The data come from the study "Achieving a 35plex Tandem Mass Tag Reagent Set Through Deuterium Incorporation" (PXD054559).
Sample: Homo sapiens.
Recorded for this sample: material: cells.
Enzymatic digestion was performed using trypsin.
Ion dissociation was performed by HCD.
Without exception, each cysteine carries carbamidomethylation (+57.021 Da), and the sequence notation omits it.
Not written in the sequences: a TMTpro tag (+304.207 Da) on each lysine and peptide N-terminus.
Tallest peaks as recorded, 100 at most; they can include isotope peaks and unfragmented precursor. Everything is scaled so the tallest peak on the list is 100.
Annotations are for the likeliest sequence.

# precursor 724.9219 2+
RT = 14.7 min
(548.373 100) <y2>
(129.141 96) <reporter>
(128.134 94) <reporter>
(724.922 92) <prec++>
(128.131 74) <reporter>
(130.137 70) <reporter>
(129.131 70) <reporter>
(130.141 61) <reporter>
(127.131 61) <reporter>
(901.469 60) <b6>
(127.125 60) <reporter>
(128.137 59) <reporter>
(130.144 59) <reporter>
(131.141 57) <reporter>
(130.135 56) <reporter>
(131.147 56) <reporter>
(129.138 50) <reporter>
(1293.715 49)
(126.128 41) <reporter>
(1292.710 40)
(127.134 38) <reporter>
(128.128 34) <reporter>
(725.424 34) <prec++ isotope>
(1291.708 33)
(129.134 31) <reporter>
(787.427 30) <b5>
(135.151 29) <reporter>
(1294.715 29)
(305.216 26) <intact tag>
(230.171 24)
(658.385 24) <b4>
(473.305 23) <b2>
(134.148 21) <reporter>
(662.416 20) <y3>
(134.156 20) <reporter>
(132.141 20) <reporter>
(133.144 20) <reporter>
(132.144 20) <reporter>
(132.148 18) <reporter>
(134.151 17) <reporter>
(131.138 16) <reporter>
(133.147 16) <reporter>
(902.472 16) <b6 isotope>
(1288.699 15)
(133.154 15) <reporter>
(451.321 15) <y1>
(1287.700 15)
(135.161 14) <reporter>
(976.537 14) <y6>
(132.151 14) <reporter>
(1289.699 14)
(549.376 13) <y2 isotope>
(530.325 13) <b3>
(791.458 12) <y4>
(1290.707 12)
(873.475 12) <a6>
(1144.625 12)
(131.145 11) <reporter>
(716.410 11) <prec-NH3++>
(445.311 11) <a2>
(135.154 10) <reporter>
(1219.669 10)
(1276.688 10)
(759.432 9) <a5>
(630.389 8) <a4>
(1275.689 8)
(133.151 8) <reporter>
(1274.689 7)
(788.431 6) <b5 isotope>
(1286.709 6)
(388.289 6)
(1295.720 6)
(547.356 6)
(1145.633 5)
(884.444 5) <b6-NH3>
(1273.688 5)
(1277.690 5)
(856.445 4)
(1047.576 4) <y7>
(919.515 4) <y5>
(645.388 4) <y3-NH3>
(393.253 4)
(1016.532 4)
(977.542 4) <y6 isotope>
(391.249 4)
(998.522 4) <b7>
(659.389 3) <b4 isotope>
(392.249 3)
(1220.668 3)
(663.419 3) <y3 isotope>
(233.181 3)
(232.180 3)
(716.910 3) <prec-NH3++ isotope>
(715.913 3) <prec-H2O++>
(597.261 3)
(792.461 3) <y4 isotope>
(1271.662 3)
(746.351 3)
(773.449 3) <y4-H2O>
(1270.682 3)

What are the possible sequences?
PAGQENPK
Match probability: 99%

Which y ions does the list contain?
y1, y2, y3, y4, y5, y6 and y7.